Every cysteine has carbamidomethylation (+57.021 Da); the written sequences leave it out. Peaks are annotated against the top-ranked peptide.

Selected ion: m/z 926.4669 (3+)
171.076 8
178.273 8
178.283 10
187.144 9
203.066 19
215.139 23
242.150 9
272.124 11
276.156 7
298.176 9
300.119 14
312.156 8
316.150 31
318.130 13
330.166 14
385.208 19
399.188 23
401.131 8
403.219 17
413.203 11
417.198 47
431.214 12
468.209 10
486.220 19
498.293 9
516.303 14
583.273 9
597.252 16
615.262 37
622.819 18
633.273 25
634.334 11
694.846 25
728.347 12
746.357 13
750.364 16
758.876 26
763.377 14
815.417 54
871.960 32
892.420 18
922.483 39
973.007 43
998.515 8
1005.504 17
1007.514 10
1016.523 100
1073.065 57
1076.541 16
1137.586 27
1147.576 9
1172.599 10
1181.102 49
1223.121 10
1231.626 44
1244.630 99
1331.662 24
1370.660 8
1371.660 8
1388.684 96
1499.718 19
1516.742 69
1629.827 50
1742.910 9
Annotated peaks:
276.16,y2 +EK
634.33,y5 +RAM
763.38,y6 +E
892.42,y7 +E
1005.50,y8 +L
1076.54,y9 +A
1147.58,y10 +A
1244.63,y11 +P
622.82,y11²⁺
1331.66,y12 +S
1388.68,y13 +G
694.85,y13²⁺
1516.74,y14 +Q
758.88,y14²⁺
1629.83,y15 +I
815.42,y15²⁺
1742.91,y16 +I
871.96,y16²⁺
922.48,y17²⁺ +T
973.01,y18²⁺ +T
1016.52,y19²⁺ +S
1073.07,y20²⁺ +L
1137.59,y21²⁺ +E
1181.10,y22²⁺ +S
1231.63,y23²⁺ +T
203.07,b2 +SD
316.15,b3 +I
417.20,b4 +T
633.27,b6 +SE
746.36,b7 +L
1371.66,y13-NH3
1499.72,y14-NH3
750.36,y14-NH3²⁺
1007.51,y19-H2O²⁺
1172.60,y22-NH3²⁺
1223.12,y23-NH3²⁺
399.19,b4-H2O
486.22,b5-H2O
615.26,b6-H2O
728.35,b7-H2O
187.14,IT-CO internal
215.14,IT internal
242.15,IQ internal
300.12,TSE-H2O internal
312.16,DIT-H2O internal
318.13,TSE internal
330.17,DIT internal
385.21,AALE internal
403.22,LSTT internal
431.21,ITSE internal
First choice: SDITSELSTTIIQGSPAALEERAMEK (99%)
Chemical formula: C116H197N31O45S
Matched intensity: 91%
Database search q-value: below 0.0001
Source protein: Centrosomal protein of 192 kDa (CEP192, Q8TEP8)
Organism: Homo sapiens
Precursor neutral mass: 2776.379 Da

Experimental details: Species listed for the study: Homo sapiens and Mus musculus. PAC digest on HILIC beads (KingFisher) with trypsin; nanoLC on 25 cm Aurora C18 column, 70 min gradient; Orbitrap Fusion Lumos, DIA mode (45 windows). Digestion was done with trypsin. The measurements used Orbitrap Fusion Lumos as the mass spectrometer and HCD for fragmentation.